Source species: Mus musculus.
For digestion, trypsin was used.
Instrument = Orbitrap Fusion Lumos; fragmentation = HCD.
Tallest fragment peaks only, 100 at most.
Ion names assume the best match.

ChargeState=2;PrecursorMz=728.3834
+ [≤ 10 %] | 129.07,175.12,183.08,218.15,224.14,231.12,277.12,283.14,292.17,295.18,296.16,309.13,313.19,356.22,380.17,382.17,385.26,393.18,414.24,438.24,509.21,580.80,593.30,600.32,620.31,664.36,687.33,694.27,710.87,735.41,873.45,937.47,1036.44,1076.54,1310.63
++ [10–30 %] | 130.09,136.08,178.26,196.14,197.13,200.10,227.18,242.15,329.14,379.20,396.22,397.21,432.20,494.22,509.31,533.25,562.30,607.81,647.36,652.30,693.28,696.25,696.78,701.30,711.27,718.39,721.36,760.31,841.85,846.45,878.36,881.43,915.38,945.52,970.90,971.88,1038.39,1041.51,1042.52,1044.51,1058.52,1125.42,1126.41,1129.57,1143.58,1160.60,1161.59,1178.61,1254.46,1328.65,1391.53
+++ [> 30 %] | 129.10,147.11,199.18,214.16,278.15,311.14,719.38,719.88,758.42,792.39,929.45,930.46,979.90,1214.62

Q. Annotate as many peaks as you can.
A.
- 147.11: y1+ +K
- 278.15: y2+ +M
- 393.18: y3+ +D
- 494.22: y4+ +T
- 593.30: y5+ +V
- 721.36: y6+ +Q
- 792.39: y7+ +A
- 929.45: y8+ +H
- 1042.52: y9+ +L
- 1143.58: y10+ +T
- 1214.62: y11+ +A
- 607.81: y11++
- 664.36: y12++ +I
- 242.15: b2+ +QI
- 313.19: b3+ +A
- 414.24: b4+ +T
- 735.41: b7+ +LHA
- 1178.61: b11+
- 129.10: y1-H2O+
- 130.09: y1-NH3+
- 224.14: b2-H2O+
- 295.18: b3-H2O+
- 296.16: b3-NH3+
- 396.22: b4-H2O+
- 397.21: b4-NH3+
- 509.31: b5-H2O+
- 647.36: b6-NH3+
- 718.39: b7-NH3+
- 846.45: b8-NH3+
- 945.52: b9-NH3+
- 1160.60: b11-H2O+
- 1161.59: b11-NH3+
- 580.80: b11-H2O++
- 214.16: a2+
- 719.38: precursor-H2O++
- 719.88: precursor-NH3++
- 200.10: int AQ

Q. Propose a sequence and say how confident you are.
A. QIATLHAQVTDMK
Confidence in the match: firm
Likely also present: LIEFYKHESC(cam)GQC(cam)TPC(cam)R, charge 3, m/z 728.99; its peaks: y1+ 175.12, b2+ 227.18, b3+ 356.22, y3+ 432.20, y5+ 693.28, y7+ 878.36, y8+ 1038.39, y9+ 1125.42, y10+ 1254.46, y11+ 1391.53